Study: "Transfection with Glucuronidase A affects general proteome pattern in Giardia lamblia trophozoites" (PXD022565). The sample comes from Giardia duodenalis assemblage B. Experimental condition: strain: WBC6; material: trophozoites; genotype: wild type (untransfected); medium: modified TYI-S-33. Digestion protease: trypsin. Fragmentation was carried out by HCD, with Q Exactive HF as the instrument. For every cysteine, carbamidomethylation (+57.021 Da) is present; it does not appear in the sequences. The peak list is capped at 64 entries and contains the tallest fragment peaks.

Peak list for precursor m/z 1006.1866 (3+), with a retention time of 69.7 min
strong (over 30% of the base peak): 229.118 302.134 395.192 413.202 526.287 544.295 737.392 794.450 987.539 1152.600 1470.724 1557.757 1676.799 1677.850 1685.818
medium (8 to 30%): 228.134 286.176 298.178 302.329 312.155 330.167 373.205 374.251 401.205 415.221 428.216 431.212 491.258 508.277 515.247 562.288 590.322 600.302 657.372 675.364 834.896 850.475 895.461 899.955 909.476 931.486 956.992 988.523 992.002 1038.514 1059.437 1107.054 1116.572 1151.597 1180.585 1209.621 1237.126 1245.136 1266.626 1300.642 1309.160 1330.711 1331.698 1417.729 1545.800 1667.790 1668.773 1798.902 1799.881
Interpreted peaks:
b2: 229.118
int(TAL): 286.176
int(ETA): 302.134
b3-H2O: 312.155
b3: 330.167
y3: 374.251
b4-H2O: 413.202
int(ETAL): 415.221
b4: 431.212
b5-H2O: 526.287
b5: 544.295
b6: 657.372
y7: 794.450
y15-NH3²⁺: 834.896
y16²⁺: 899.955
y8: 909.476
y18²⁺: 992.002
y9: 1038.514
y20²⁺: 1107.054
y10: 1151.597
y10+i: 1152.600
y21²⁺: 1180.585
y22²⁺: 1237.126
y11: 1266.626
y13: 1470.724
y14: 1557.757
y15-H2O: 1667.790
y15-NH3: 1668.773
y15: 1685.818
y16: 1798.902
Best candidate: DITTLLFETALIQSGFDIEDTATFAKR
Confidence: 0.99
Modifications: none; Precursor error: -2.0 ppm; Intensity explained: 57%; Protein: Heat shock protein HSP 90-alpha (QR46_2446, A0A132NU17); Protein positions: 316-342; Residues the ladder does not order: D1-I2, E8-T9, A10-L11, G15-F16, T21-F24, A25-R27